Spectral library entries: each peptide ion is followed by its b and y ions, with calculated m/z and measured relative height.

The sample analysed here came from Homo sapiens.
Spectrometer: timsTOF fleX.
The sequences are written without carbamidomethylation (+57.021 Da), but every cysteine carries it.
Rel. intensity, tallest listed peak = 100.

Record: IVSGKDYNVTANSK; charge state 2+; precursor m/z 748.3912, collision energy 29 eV
520.273 ... 100 = y5
619.341 ... 50 = y6
896.447 ... 36 = y8
1077.557 ... 31 = b10
1283.623 ... 22 = y12

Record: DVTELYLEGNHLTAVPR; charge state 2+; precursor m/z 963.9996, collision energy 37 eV
445.193 ... 52 = b4
721.340 ... 100 = b6
793.468 ... 47 = y7
907.511 ... 73 = y8
964.532 ... 72 = y9
1093.575 ... 39 = y10
1206.659 ... 64 = y11

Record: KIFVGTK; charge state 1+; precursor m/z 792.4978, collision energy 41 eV
305.182 ... 23 = y3
404.250 ... 31 = y4
488.323 ... 35 = b4
545.345 ... 16 = b5
551.319 ... 100 = y5
646.392 ... 38 = b6
664.403 ... 21 = y6

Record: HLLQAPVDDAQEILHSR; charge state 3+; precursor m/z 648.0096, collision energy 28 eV
251.150 ... 21 = b2
262.151 ... 20 = y2
313.193 ... 3 = y5(2+)
364.234 ... 22 = b3
377.714 ... 27 = y6(2+)
399.210 ... 19 = y3
437.743 ... 18 = b8(2+)
441.743 ... 26 = y7(2+)
477.262 ... 21 = y8(2+)
492.293 ... 26 = b4
512.294 ... 46 = y4
530.775 ... 27 = b10(2+)
534.775 ... 35 = y9(2+)
563.330 ... 29 = b5
592.289 ... 25 = y10(2+)
594.804 ... 31 = b11(2+)
625.378 ... 44 = y5
659.325 ... 27 = b12(2+)
660.383 ... 16 = b6
690.349 ... 100 = y12(2+)
715.867 ... 28 = b13(2+)
725.868 ... 46 = y13(2+)
754.421 ... 12 = y6
759.451 ... 21 = b7
789.897 ... 23 = y14(2+)
846.439 ... 54 = y15(2+)
874.478 ... 15 = b8
882.479 ... 7 = y7
902.981 ... 14 = y16(2+)
953.516 ... 22 = y8
989.505 ... 9 = b9
1060.542 ... 14 = b10
1068.543 ... 21 = y9
1183.570 ... 17 = y10
1317.643 ... 11 = b12

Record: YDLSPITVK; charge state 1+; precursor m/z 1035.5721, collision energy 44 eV
347.229 ... 65 = y3
557.366 ... 100 = y5
644.398 ... 50 = y6
689.350 ... 51 = b6
757.482 ... 95 = y7
790.398 ... 67 = b7
889.467 ... 49 = b8

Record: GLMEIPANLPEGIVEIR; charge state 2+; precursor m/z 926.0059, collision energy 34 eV
288.203 ... 100 = y2
431.196 ... 66 = b4
544.280 ... 54 = b5
641.333 ... 83 = b6
686.420 ... 60 = y6
826.413 ... 92 = b8
912.515 ... 64 = y8
939.497 ... 10 = b9
1025.599 ... 84 = y9
1139.642 ... 57 = y10
1307.732 ... 63 = y12
1335.698 ... 28 = b13

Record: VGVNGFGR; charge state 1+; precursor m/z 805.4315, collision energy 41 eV
370.208 ... 32 = b4
379.209 ... 58 = y3
427.230 ... 93 = b5
436.230 ... 100 = y4
550.273 ... 64 = y5
574.298 ... 49 = b6
631.320 ... 72 = b7
649.342 ... 80 = y6
706.363 ... 45 = y7

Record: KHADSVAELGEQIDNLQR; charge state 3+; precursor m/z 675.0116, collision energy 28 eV
303.178 ... 35 = y2
355.185 ... 68 = b7(2+)
419.706 ... 35 = b8(2+)
476.248 ... 67 = b9(2+)
504.759 ... 64 = b10(2+)
530.305 ... 42 = y4
536.773 ... 57 = y9(2+)
539.257 ... 46 = b5
569.280 ... 72 = b11(2+)
593.315 ... 23 = y10(2+)
633.310 ... 75 = b12(2+)
638.326 ... 21 = b6
645.331 ... 83 = y5
657.836 ... 76 = y11(2+)
689.852 ... 57 = b13(2+)
709.363 ... 8 = b7
747.365 ... 80 = b14(2+)
758.416 ... 100 = y6
804.387 ... 31 = b15(2+)
838.405 ... 67 = b8
860.929 ... 49 = b16(2+)
886.474 ... 63 = y7
924.958 ... 56 = b17(2+)
951.489 ... 29 = b9
1008.511 ... 34 = b10
1015.517 ... 74 = y8
1072.538 ... 35 = y9
1137.553 ... 8 = b11
1185.622 ... 45 = y10
1314.665 ... 43 = y11

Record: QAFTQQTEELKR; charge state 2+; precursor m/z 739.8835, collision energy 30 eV
347.171 ... 59 = b3
416.298 ... 55 = y3
448.219 ... 29 = b4
545.341 ... 36 = y4
775.431 ... 54 = y6
805.384 ... 37 = b7
903.489 ... 37 = y7
1031.548 ... 100 = y8
1132.596 ... 24 = y9
1279.664 ... 21 = y10

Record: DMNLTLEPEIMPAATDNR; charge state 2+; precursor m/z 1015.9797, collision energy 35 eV
361.118 ... 19 = b3
404.189 ... 92 = y3
474.202 ... 40 = b4
505.237 ... 53 = y4
575.249 ... 40 = b5
576.274 ... 24 = y5
688.333 ... 78 = b6
744.363 ... 100 = y7
817.376 ... 83 = b7
875.404 ... 50 = y8
1214.583 ... 74 = y11
1287.596 ... 47 = b11
1343.626 ... 16 = y12
1456.710 ... 15 = y13

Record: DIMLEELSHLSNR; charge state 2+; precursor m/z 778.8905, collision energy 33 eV
360.159 ... 45 = b3
376.194 ... 81 = y3
473.243 ... 52 = b4
489.278 ... 99 = y4
602.285 ... 62 = b5
626.337 ... 100 = y5
713.369 ... 25 = y6
731.328 ... 44 = b6
826.453 ... 60 = y7
844.412 ... 52 = b7
931.444 ... 9 = b8
955.496 ... 95 = y8
1084.538 ... 45 = y9
1197.622 ... 34 = y10

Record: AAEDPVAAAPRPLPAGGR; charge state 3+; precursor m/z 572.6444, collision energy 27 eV
531.812 ... 23 = y11(2+)
567.331 ... 27 = y12(2+)
583.272 ... 13 = b6
616.865 ... 59 = y13(2+)
665.391 ... 100 = y14(2+)
722.905 ... 30 = y15(2+)
787.426 ... 24 = y16(2+)
822.944 ... 28 = y17(2+)

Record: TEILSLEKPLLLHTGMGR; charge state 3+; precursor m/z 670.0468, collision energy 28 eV
344.182 ... 17 = b3
420.202 ... 64 = y4
457.266 ... 80 = b4
521.250 ... 90 = y5
547.811 ... 38 = y10(2+)
611.858 ... 62 = y11(2+)
619.374 ... 76 = b11(2+)
658.309 ... 54 = y6
676.379 ... 58 = y12(2+)
732.921 ... 88 = y13(2+)
771.393 ... 48 = y7
776.437 ... 80 = y14(2+)
832.979 ... 100 = y15(2+)
884.477 ... 20 = y8
889.521 ... 25 = y16(2+)
914.519 ... 62 = b8
1094.614 ... 48 = y10

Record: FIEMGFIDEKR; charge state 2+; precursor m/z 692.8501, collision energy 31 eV
303.214 ... 38 = y2
390.202 ... 55 = b3
547.283 ... 47 = y4
578.264 ... 95 = b5
725.333 ... 16 = b6
864.457 ... 62 = y7
995.498 ... 100 = y8
1124.541 ... 91 = y9